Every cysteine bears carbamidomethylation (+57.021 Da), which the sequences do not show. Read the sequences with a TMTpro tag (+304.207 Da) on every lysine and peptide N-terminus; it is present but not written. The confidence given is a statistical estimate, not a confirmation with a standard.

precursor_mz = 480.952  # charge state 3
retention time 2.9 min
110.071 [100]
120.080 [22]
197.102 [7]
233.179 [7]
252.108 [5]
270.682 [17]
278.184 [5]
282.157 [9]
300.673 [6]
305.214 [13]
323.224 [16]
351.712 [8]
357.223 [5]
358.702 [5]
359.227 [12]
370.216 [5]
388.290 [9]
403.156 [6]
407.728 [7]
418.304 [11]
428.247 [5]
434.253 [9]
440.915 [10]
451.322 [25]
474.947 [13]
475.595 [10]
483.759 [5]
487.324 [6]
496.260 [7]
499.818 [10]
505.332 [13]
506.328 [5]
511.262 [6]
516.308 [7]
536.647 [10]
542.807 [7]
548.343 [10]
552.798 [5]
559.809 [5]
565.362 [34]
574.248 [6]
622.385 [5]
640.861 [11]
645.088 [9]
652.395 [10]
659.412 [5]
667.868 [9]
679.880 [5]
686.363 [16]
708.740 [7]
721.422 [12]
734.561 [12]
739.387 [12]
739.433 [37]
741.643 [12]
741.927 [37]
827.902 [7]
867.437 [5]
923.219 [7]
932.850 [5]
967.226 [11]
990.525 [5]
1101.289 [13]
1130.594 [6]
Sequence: LSFSHNK, 99%
Modifications: only the fixed ones
Elemental formula: C53[13C]14H107N13[15N]4O17
Theoretical neutral mass: 1439.8382 Da
Matched intensity: 44%
Bond coverage: 6 of 6
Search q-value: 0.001
Protein: Volume-regulated anion channel subunit LRRC8C (LRRC8C, Q8TDW0)
Precursor neutral mass: 1439.834 Da
Order not fixed by the main ion series: none
Fragment assignments: imm(H) = 110.07, imm(F) = 120.08, internal HN = 252.11, whole tag = 305.21, y3^2+ = 351.71, b1 = 418.30, y1 = 451.32, p-18^3+ = 474.95, b2-18 = 487.32, b2 = 505.33, y2-17 = 548.34, y2 = 565.36, b3 = 652.40, b4-18 = 721.42, b4 = 739.43, b6 = 990.53

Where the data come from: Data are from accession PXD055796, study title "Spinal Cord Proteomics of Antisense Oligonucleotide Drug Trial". This one is from Homo sapiens. The sample: run type: fraction series; material: spinal cord tissue; extract: high-pH reversed-phase peptide fraction; fraction: 24. Proteins were subjected to digestion with trypsin. For these measurements the instrument was Orbitrap Astral and fragmentation was done by HCD.